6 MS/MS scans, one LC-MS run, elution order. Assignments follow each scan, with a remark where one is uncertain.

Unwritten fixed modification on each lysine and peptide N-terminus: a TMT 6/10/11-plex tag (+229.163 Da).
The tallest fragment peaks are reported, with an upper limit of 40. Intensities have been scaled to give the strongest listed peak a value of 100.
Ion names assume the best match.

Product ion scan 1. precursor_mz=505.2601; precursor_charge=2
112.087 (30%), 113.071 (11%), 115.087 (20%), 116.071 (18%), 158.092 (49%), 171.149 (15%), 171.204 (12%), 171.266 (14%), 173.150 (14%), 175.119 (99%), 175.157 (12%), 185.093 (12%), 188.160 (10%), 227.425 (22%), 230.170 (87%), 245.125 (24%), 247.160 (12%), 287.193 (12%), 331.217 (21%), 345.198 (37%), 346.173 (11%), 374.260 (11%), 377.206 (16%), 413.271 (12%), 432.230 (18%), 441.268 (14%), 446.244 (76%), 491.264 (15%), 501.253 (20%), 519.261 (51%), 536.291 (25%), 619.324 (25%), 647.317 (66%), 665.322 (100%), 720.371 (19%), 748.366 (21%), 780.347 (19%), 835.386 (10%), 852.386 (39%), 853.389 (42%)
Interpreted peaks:
m/z 112.087: imm(R-NH3)
m/z 158.092: y1-NH3
m/z 175.119: y1
m/z 230.170: tag ion
m/z 245.125: y2-NH3
m/z 345.198: b1
m/z 346.173: y3-NH3
m/z 432.230: b2
m/z 491.264: y4
m/z 501.253: b3-H2O
m/z 519.261: b3
m/z 619.324: a4
m/z 647.317: b4
m/z 665.322: y6
m/z 720.371: a5
m/z 748.366: b5
First choice: DSSQTSR
Probability correct: 85%
Other contenders: none in contention
Molecular formula: C36[13C]4H69N12[15N]O17
Error: +1.7 ppm
Share of listed intensity explained: 59%

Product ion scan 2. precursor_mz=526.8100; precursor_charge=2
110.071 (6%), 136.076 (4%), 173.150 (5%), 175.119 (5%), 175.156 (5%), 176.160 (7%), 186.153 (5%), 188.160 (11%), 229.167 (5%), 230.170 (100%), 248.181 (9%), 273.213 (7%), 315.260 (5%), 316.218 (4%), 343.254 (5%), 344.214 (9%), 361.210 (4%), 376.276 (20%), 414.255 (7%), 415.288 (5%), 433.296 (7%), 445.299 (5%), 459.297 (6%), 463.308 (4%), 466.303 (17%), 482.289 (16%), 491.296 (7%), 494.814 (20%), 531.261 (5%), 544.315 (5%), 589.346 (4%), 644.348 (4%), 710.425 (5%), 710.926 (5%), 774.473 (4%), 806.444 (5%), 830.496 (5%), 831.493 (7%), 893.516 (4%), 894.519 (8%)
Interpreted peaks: none made
First choice: unidentified

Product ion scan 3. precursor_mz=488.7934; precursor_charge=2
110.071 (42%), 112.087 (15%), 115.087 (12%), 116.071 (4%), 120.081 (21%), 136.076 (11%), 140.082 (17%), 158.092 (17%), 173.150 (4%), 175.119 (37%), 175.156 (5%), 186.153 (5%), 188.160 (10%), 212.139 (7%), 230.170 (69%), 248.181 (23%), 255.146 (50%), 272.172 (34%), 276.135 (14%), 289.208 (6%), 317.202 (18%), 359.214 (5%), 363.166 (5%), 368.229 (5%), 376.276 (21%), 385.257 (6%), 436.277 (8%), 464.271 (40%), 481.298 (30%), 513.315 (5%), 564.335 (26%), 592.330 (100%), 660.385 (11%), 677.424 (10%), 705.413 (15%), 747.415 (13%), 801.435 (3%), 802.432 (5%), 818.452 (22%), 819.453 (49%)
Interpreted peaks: none made
First choice: no peptide assigned

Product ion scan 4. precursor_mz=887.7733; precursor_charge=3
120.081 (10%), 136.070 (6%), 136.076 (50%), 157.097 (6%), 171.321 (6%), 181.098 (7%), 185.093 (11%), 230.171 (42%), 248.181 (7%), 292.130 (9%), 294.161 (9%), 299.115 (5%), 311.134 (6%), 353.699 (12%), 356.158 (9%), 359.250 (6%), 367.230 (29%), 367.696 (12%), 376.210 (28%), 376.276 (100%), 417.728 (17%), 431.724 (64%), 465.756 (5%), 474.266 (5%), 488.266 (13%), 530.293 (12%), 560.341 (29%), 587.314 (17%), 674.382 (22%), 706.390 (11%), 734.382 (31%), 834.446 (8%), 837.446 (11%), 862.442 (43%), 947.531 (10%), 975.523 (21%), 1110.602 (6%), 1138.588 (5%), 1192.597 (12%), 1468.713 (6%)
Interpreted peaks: none made
First choice: no reliable match

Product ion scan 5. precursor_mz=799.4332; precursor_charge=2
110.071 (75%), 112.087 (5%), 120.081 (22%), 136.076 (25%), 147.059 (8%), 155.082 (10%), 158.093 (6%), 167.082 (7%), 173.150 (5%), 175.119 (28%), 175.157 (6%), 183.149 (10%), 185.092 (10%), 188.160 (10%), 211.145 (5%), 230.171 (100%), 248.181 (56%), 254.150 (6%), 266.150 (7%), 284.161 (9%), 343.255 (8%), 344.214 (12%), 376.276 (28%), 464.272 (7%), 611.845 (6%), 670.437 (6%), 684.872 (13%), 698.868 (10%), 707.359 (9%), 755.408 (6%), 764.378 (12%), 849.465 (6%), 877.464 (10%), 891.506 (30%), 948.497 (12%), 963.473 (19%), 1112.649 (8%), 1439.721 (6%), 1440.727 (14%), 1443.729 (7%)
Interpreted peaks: none made
First choice: no peptide assigned

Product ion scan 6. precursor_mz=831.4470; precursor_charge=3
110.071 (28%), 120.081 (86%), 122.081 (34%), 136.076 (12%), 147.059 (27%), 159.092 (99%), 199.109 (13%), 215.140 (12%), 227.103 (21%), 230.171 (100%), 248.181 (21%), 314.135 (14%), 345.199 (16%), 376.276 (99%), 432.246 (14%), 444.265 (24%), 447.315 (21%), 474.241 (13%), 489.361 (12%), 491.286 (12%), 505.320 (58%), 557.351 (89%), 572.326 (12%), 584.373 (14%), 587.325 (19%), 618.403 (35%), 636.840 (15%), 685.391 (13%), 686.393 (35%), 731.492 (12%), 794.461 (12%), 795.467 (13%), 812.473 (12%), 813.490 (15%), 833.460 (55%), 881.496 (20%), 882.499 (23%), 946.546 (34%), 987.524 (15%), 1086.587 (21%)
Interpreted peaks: none made
First choice: not identified

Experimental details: The biological source of the sample is Homo sapiens. The study asks how homozygous knockout of HBB in the human erythroid progenitor cell line HUDEP2 leads to up-regulation of HBG1/2 (fetal globin). Wild-type and HBB-knockout cells (three biological replicates each) were compared by ATAC-seq, RNA-seq, TMT-labelled proteomics and TiO2-enriched phosphoproteomics. Conditions of this sample: strain: HUDEP2; material: cells; mixed conditions: wild type and HBB knockout. The digest was prepared with trypsin. The spectra come from LTQ Orbitrap, and fragmentation was by HCD.